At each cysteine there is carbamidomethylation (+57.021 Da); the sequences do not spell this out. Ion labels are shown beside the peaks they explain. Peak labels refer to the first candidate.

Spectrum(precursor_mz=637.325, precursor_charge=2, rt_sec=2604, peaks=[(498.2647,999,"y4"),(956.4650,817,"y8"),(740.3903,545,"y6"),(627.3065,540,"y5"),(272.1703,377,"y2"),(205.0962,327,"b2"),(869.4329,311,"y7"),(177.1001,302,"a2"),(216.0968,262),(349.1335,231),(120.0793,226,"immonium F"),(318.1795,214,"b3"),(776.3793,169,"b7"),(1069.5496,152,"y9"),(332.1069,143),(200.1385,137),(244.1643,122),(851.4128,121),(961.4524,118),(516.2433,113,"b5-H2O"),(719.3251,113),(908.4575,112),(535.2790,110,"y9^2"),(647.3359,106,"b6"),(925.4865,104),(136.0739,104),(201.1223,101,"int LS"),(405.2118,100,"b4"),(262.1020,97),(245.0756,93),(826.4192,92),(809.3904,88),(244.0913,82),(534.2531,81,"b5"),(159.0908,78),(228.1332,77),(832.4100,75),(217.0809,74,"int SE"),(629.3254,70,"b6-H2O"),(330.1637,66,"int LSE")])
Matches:
#1 GFLSELEPEPR 99%
Modified residues: none; Chemical formula: C57H88N14O19; Calculated mass: 1272.6350 Da; Intensity explained: 72%; Protein match: Adipocyte enhancer-binding protein 1 (AEBP1, Q8IUX7); Neutral mass: 1272.635 Da; Stretches of unproven order: G1-F2, P8-E9, P10-R11

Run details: Derived from Homo sapiens. Sample details: material: urine. MS/MS fragmentation: HCD.